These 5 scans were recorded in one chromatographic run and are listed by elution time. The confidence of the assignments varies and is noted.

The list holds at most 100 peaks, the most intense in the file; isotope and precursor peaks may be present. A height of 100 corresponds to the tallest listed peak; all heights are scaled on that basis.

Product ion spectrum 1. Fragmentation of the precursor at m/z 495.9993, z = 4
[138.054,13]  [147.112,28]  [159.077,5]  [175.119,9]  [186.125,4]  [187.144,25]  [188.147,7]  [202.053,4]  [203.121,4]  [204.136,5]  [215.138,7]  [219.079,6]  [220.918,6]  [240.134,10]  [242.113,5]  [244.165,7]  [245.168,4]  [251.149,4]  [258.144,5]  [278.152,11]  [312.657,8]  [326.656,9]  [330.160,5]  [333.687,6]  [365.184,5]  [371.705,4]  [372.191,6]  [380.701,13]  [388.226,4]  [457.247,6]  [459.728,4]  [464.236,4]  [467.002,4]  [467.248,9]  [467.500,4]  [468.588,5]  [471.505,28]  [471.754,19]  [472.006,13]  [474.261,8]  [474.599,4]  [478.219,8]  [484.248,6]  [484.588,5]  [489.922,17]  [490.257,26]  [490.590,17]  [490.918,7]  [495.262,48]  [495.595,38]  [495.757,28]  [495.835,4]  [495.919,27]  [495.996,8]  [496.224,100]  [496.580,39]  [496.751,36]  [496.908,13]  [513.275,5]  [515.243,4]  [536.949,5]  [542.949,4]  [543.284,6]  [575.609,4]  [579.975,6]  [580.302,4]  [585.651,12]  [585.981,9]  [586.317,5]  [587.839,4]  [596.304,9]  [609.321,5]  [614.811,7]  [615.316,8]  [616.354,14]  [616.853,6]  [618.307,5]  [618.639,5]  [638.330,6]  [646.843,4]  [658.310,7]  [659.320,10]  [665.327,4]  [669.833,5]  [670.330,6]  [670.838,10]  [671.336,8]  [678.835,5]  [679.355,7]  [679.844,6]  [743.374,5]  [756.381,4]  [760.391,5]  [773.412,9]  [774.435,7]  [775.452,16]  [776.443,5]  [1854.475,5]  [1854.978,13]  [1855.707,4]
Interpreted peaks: none made
Matches: unassigned

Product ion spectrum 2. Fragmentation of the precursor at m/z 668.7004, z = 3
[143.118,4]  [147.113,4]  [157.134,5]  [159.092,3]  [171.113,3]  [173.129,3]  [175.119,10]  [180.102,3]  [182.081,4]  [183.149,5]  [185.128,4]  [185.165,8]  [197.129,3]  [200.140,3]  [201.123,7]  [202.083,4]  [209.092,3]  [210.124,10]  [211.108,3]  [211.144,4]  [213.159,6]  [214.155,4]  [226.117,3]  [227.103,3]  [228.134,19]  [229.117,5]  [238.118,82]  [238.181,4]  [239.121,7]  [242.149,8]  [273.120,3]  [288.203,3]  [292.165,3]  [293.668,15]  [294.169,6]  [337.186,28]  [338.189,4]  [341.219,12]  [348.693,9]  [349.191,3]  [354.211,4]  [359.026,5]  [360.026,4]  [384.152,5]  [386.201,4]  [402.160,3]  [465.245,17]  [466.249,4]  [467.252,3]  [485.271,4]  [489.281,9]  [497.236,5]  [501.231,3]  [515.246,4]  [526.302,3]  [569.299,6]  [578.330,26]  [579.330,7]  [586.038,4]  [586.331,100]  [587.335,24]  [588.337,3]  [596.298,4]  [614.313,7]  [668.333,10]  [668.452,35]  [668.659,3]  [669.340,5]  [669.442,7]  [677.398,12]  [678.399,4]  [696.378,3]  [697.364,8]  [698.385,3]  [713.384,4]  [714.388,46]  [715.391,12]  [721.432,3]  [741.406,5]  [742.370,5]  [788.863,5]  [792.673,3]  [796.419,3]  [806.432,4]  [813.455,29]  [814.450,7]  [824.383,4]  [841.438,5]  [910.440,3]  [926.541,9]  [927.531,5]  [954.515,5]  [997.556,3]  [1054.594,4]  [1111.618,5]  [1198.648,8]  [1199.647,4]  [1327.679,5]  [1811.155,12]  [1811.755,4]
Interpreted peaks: none made
Matches: none found

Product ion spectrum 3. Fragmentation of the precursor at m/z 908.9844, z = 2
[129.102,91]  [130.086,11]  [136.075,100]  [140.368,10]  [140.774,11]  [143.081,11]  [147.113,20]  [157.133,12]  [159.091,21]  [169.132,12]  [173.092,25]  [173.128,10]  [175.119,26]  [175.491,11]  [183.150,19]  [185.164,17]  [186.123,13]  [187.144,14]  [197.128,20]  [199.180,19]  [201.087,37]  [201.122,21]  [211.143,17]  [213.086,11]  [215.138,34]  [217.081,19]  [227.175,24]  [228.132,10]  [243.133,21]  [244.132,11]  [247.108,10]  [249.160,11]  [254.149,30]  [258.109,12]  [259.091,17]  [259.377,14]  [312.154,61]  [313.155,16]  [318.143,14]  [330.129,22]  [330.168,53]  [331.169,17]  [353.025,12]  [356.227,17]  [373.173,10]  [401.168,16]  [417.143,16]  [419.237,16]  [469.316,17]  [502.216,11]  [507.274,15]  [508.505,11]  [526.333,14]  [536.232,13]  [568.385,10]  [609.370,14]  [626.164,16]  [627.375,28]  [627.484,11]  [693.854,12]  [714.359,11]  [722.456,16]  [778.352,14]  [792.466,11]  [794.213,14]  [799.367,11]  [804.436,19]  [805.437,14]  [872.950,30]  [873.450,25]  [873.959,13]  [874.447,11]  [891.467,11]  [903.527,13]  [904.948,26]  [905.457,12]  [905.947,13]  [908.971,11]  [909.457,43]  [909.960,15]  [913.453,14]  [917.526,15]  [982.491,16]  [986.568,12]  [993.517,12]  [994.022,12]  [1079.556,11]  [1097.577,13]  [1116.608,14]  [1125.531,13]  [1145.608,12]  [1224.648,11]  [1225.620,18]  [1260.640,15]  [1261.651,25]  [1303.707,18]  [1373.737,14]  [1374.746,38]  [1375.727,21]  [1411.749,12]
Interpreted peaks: none made
Matches: no confident match

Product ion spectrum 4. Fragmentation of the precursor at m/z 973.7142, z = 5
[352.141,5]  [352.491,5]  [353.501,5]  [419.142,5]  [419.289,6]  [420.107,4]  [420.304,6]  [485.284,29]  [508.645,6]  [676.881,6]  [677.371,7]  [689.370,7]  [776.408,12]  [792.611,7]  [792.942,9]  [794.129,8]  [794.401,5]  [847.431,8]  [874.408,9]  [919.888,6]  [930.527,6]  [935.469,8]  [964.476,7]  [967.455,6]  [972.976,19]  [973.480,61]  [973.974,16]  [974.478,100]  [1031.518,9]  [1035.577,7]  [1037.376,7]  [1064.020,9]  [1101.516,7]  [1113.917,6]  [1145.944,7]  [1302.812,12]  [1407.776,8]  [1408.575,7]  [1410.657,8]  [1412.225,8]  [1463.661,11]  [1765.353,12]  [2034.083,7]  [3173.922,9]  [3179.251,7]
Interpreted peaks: none made
Matches: unassigned

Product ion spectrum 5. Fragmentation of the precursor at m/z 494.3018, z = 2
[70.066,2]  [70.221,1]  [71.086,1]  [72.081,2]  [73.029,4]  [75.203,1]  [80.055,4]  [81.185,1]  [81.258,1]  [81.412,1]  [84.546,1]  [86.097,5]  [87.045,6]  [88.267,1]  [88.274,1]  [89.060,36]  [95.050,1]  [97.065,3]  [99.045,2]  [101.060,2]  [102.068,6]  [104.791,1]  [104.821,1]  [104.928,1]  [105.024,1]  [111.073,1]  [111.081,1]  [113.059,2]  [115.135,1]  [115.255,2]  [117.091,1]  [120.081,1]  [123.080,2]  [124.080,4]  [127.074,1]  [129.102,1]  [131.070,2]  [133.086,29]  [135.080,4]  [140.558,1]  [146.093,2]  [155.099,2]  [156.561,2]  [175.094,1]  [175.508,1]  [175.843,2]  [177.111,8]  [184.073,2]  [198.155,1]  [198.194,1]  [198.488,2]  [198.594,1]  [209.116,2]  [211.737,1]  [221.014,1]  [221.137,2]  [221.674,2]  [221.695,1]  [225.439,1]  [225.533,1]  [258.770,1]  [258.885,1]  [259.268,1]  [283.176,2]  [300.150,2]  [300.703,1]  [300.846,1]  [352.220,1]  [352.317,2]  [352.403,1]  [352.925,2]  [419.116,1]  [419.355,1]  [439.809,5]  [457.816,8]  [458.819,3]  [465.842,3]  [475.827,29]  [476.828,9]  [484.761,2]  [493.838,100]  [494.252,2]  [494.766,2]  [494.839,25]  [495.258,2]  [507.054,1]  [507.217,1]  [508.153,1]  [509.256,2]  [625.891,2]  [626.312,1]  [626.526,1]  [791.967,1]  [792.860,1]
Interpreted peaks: none made
Matches: none found

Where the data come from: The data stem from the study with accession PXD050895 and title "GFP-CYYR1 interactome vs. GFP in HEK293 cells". This one is from Homo sapiens. Conditions of this sample: strain: HEK293; material: cell lysate; extract: GFP-Trap affinity pull-down. Enzyme: trypsin. Setup: Q Exactive HF-X, HCD.